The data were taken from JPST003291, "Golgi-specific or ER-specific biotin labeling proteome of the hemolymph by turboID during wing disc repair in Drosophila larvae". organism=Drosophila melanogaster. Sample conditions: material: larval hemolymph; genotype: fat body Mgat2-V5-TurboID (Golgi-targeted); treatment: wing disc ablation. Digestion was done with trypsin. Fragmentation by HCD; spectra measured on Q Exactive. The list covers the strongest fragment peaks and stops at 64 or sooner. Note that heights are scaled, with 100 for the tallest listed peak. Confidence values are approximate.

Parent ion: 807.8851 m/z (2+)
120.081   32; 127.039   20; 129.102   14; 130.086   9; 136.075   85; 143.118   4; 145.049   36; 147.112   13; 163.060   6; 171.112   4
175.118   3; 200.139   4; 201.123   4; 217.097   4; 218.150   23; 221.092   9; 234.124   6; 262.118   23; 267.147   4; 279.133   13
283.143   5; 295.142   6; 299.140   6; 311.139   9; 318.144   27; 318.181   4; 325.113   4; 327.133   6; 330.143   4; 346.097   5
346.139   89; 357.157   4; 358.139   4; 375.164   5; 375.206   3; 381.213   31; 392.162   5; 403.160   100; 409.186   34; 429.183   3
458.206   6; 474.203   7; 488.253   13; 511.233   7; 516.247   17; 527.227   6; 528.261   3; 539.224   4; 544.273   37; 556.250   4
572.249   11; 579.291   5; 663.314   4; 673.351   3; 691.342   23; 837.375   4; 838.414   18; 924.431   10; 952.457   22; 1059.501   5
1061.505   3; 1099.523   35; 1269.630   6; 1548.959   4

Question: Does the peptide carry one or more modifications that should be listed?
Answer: Yes. To be listed: cyclisation to pyroglutamate on the N-terminus.

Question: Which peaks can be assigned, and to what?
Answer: 147.11 (y1+) | 218.15 (y2+) | 381.21 (y3+) | 544.27 (y4+) | 691.34 (y5+) | 838.41 (y6+) | 952.46 (y7+) | 1099.52 (y8+) | 1269.63 (y10+) | 346.14 (b3+) | 403.16 (b4+) | 516.25 (b5+) | 663.31 (b6+) | 924.43 (b8+) | 129.10 (y1-H2O+) | 130.09 (y1-NH3+) | 200.14 (y2-H2O+) | 201.12 (y2-NH3+) | 318.14 (a3+) | 375.16 (a4+) | 488.25 (a5+) | 143.12 (internal-GL-CO) | 171.11 (internal-GL) | 221.09 (internal-YG) | 234.12 (internal-FN-CO) | 262.12 (internal-FN) | 267.15 (internal-FF-CO) | 283.14 (internal-FY-CO) | 295.14 (internal-FF) | 299.14 (internal-YY-CO) | 311.14 (internal-FY) | 318.18 (internal-GLF) | 327.13 (internal-YY) | 409.19 (internal-FNF) | 458.21 (internal-FFY) | 474.20 (internal-FYY) | 572.25 (internal-NFFY) | 120.08 (imm F) | 136.08 (imm Y)

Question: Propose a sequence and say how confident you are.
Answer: (pyro)-QAYGLFNFFYYAK (near certain, 99%)

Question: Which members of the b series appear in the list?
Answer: b3, b4, b5, b6 and b8.

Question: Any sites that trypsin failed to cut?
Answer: None.

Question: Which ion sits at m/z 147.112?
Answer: The ion y1+ gives the peak at m/z 147.112; it corresponds to the last residue (K), charge 1+.